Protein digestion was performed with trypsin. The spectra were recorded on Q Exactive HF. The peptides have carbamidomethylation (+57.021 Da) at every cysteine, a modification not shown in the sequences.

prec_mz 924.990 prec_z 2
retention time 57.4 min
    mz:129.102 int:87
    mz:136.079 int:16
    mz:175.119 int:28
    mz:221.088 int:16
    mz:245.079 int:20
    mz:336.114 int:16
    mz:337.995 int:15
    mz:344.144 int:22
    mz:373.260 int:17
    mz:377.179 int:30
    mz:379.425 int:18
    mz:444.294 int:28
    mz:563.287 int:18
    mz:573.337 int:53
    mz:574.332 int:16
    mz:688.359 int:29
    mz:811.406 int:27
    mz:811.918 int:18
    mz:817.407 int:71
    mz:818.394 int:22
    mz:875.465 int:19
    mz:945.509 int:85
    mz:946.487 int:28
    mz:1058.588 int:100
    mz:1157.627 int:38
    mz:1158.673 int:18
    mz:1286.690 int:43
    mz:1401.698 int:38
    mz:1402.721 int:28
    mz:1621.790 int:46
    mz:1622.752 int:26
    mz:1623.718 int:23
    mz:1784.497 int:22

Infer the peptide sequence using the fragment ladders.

The 2+ precursor ion, m/z 924.990, has neutral mass 1847.965 Da.

Series: y; read from: C-terminus; start: water plus a proton (19.018):
y1 175.119: +156.101 = R
y3 373.260: +198.141 = tentatively V + V
y4 444.294: +71.034 = A
y5 573.337: +129.043 = E
y6 688.359: +115.022 = D
y7 817.407: +129.048 = E
y8 945.509: +128.102 = K
y9 1058.588: +113.079 = L/I
y11 1286.690: +228.102 = a gap that could be D + L/I, or E + V, or M + P, or N + N
y12 1401.698: +115.008 = D
y14 1621.790: +220.092 = a gap that could be G + Y
Last y ion to whole peptide (MH+): 227.18 = a gap that could be K + V

These singly charged ions give only part of the sequence: [227.18][220.092]D[228.102]LKEDEA[198.141]R. Each L may be isoleucine.

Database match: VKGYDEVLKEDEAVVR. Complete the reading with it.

Gap 227.18 -> VK (227.163)
Gap 220.092 -> GY (220.085)
Gap 228.102 -> EV (228.111)
Gap 198.141 -> VV (198.137)
Total: 1847.963 Da calculated, 1847.965 Da from the precursor.

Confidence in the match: very strong, 99%
Assigned peaks:
imm. Y	136.08
y1	175.12
internal DE	245.08
internal DEV	344.14
y3	373.26
y4	444.29
b5	563.29
y5	573.34
y6	688.36
y14^2	811.41
y7	817.41
y15^2	875.47
y8	945.51
y9	1058.59
y11	1286.69
y12	1401.70
y14	1621.79